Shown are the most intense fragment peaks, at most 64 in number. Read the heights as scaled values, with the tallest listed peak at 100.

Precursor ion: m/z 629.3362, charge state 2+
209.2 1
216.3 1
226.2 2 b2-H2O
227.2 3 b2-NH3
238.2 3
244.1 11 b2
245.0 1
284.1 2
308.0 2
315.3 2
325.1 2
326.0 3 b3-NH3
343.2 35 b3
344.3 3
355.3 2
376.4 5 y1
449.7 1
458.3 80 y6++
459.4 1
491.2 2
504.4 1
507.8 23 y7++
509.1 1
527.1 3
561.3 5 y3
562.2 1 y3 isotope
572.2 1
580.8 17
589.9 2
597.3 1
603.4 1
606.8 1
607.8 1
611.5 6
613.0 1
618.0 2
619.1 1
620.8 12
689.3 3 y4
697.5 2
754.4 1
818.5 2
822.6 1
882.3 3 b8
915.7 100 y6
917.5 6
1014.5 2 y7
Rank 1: NEVPEQGQK(tmt), probability 99%
PTMs: a TMT 6/10/11-plex tag on K9; Monoisotopic mass: 1256.6564 Da; Error: +1.2 ppm; Explained intensity: 76%; Bonds covered: 5 of 8; From protein: LIM and calponin homology domains-containing protein 1 (Limch1, Q3UH68); Taxon: Mus musculus; Neutral mass: 1256.658 Da; Stretches of unproven order: N1-E2, P4-E5, G7-Q8

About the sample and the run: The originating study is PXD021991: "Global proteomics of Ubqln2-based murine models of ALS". The study covers Homo sapiens and Mus musculus. Urea lysis, reduction/alkylation, methanol-chloroform precipitation, LysC/trypsin digestion, TMT10-plex labelling, basic-pH reversed-phase fractionation (12 fractions), nanoLC C18 with SPS-MS3 on an Orbitrap Fusion. Recorded for this sample: material: hippocampus; tmt channels: Ubqln2 knockout and wild type littermates mixed; method: TMT10-plex SPS-MS3, Orbitrap Fusion; fraction: 4. Peptides were generated by digestion with trypsin. Fragmentation type: CID. Fragment tolerance: 0.5 m/z.